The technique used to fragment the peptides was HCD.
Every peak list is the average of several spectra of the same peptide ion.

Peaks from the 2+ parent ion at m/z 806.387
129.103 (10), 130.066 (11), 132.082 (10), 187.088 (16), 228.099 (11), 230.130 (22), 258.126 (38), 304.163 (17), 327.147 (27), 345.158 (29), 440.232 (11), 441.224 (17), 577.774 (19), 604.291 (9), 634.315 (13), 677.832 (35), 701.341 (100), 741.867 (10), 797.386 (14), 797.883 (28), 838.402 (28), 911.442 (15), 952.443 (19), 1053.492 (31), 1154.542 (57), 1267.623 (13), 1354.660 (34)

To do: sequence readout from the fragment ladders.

The precursor at m/z 806.387, charge 2+, has a neutral mass of 1610.759 Da.

y series, C-terminal end first, starting from the mass of water plus a proton (19.018):
y2 304.163: +285.145 = a gap, perhaps E + R, or V + W
y3 441.224: +137.061 = H
y4 604.291: +163.067 = Y
y5 701.341: +97.050 = P
y6 838.402: +137.061 = H
y7 952.443: +114.041 = N
y8 1053.492: +101.049 = T
y9 1154.542: +101.050 = T
y10 1267.623: +113.081 = L/I
y11 1354.660: +87.037 = S
Gap between the last y ion and the whole peptide (MH+): 257.11 = a gap, perhaps A + W, or E + Q

b ions read from the N-terminal end; the starting point is a proton (1.007):
b2 258.126: +257.119 = a gap, perhaps A + W, or E + K, or E + Q
b3 345.158: +87.032 = S
b? 911.442: +566.284 = residues not identified by this step

These steps get as far as <gap 257.119>SLTTNHPYH<gap 285.145>, leaving the gaps open. Leu and Ile weigh the same, so both are written L.

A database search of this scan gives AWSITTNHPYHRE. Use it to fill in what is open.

Gap 257.119 -> AW (257.116)
Gap 285.145 -> RE (285.144)
Peptide mass: 1610.759 Da (calculated).

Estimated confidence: 99%
Annotation: 230.130 a2; 258.126 b2; 304.163 y2; 327.147 b3-H2O; 345.158 b3; 440.232 b4-H2O; 441.224 y3; 577.774 y9^2; 604.291 y4; 634.315 y10^2; 677.832 y11^2; 701.341 y5; 797.386 p-H2O^2; 797.883 p-NH3^2; 838.402 y6; 911.442 b8; 952.443 y7; 1053.492 y8; 1154.542 y9; 1267.623 y10; 1354.660 y11